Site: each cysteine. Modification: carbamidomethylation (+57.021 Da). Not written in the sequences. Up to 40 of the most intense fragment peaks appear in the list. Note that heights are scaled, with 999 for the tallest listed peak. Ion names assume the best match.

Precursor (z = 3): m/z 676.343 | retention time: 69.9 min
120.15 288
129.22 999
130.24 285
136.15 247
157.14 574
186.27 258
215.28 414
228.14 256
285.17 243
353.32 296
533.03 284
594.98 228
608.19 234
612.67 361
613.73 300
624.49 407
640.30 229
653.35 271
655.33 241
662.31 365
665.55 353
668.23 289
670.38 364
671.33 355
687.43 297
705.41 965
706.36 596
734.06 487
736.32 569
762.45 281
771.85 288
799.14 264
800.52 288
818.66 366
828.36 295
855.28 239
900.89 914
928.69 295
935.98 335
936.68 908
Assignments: 608.19 [y5] | 705.41 [y6 +P] | 353.32 [y6^2] | 818.66 [y7 +L] | 612.67 [y11^2] | 734.06 [y13^2 +KD] | 900.89 [y16^2 +GFE] | 935.98 [y17^2 +A] | 624.49 [y17^3] | 157.14 [b1 +(+43.01)-L] | 228.14 [b2 +A] | 285.17 [b3 +G] | 662.31 [b12^2] | 687.43 [y6-18] | 800.52 [y7-18] | 928.69 [y8-18] | 129.22 [a1 or y1-18] | 120.15 [imm(F)] | 136.15 [imm(Y)]
First choice: (+43.01)-LAGFEKDGYGKLPVCMAK
Confidence: tentative

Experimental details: The sample analysed here came from Methylorubrum extorquens PA1. Sample conditions: strain: PA1; material: bacterial cells. The peptides come from proteins digested with trypsin. The mass spectrometer used was Orbitrap Fusion, with HCD as the fragmentation method. Fragments were measured at unit resolution, so match them within 0.5 m/z.